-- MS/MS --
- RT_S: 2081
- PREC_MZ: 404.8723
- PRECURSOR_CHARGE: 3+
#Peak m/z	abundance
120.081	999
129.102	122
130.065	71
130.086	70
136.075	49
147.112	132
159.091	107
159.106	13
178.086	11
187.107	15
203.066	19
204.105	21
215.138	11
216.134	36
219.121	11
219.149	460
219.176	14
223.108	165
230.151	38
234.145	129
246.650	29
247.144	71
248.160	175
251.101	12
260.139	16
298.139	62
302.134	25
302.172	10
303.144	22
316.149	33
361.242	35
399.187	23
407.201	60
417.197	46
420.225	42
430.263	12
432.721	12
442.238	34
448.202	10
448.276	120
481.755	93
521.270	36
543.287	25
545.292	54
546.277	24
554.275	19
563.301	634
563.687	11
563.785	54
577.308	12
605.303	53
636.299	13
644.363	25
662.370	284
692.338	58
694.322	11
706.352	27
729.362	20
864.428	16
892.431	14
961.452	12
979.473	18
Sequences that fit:
* SYRIGDTWSK	0.99
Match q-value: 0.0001
Protein match: Fibronectin (FN1, P02751)
Position in protein: 239-248
Protein's organism: Homo sapiens
Specificity: one end was not made by the enzyme
Order not shown by the fragments: S1-Y2, I4-G5
Annotated peaks: y1 = 147.112 | y2 = 234.145 | y3 = 420.225 | y4 = 521.270 | y5 = 636.299 | y8²⁺ = 481.755 | b2 = 251.101 | b3 = 407.201 | b3²⁺ = 204.105 | b5 = 577.308 | b6 = 692.338 | y1-H2O = 129.102 | y1-NH3 = 130.086 | y2-H2O = 216.134 | b8-H2O = 961.452 | a2 = 223.108 | int RIGD = 442.238 | imm. Y = 136.075 | imm. W = 159.091

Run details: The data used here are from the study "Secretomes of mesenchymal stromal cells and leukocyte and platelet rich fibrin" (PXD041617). Organism(s): Homo sapiens. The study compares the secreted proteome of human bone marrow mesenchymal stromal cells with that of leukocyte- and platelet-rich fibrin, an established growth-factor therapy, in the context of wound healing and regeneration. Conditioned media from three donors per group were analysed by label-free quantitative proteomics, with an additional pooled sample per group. The sample: material: L-PRF conditioned medium; extract: conditioned medium, 3 kDa ultrafiltration. enzyme=trypsin. Setup: LTQ Orbitrap Elite, HCD.